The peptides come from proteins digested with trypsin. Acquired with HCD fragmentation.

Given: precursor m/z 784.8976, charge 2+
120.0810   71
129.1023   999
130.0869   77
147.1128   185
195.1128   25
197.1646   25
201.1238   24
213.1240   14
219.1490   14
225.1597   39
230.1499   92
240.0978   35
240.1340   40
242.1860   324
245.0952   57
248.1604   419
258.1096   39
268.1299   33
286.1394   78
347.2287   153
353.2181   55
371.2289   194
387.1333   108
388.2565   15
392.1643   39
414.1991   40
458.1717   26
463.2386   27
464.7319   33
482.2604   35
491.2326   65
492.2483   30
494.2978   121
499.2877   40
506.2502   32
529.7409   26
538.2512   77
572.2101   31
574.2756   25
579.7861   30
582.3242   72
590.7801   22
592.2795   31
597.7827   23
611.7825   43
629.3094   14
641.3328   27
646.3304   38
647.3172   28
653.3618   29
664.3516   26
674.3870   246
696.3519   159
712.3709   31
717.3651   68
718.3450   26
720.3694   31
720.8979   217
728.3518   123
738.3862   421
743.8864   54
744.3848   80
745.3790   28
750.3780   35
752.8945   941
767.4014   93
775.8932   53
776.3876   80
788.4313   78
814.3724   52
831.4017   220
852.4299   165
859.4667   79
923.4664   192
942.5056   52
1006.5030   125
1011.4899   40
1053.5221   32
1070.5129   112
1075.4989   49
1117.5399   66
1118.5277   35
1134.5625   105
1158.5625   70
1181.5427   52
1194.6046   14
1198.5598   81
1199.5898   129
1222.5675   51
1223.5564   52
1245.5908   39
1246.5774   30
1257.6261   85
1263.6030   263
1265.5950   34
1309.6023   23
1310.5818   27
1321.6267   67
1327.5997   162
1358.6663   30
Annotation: 120.0810: Imm-F; 129.1023: y1-H2O+; 130.0869: y1-NH3+; 147.1128: y1+; 201.1238: int. VT; 225.1597: b2-NH3+; 230.1499: y2-H2O+; 240.0978: int. EQ-H2O; 242.1860: b2+; 245.0952: int. PM[Oxidation]; 248.1604: y2+; 258.1096: int. EQ; 347.2287: y3+; 353.2181: b3-H2O+; 371.2289: b3+; 392.1643: int. PM[Oxidation]F; 464.7319: b8++; 482.2604: b4-NH3+; 491.2326: int. PM[Oxidation]FV; 494.2978: y4+; 499.2877: b4+; 529.7409: b9-NH3++; 538.2512: b9++; 582.3242: b5-CH4SO+; 590.7801: y10-H2O++; 592.2795: int. PM[Oxidation]FVT; 611.7825: b10++; 641.3328: y5+; 653.3618: b6-CH4SO+; 674.3870: y6-CH4SO+; 696.3519: y12-CH4SO++; 717.3651: b6+; 720.3694: y6-H2O+; 728.3518: y12++; 738.3862: y6+; 752.8945: prec-CH4SO++; 767.4014: b7-CH4SO+; 775.8932: prec-H2O++; 776.3876: prec-NH3++; 788.4313: y7-CH4SO+; 814.3724: b7-NH3+; 831.4017: b7+; 852.4299: y7+; 859.4667: y8-CH4SO+; 923.4664: y8+; 1006.5030: y9-CH4SO+; 1011.4899: b9-CH4SO+; 1075.4989: b9+; 1134.5625: y10-CH4SO+; 1158.5625: b10-CH4SO+; 1181.5427: y10-NH3+; 1198.5598: y10+; 1222.5675: b10+; 1257.6261: b11-CH4SO+; 1263.6030: y11-CH4SO+; 1309.6023: y11-H2O+; 1310.5818: y11-NH3+; 1321.6267: b11+; 1327.5997: y11+
Interpretation: LKEQM[Oxidation]ANPM[Oxidation]FVTK
Assignment confidence: high
Molecular formula: C68H113N17O21S2; Monoisotopic mass: 1567.7738 Da; Mass error: +4.3 ppm; Matched intensity: 81%; Bonds covered: 12 of 12; Observed mass: 1567.781 Da; Residues whose order the peaks leave open: none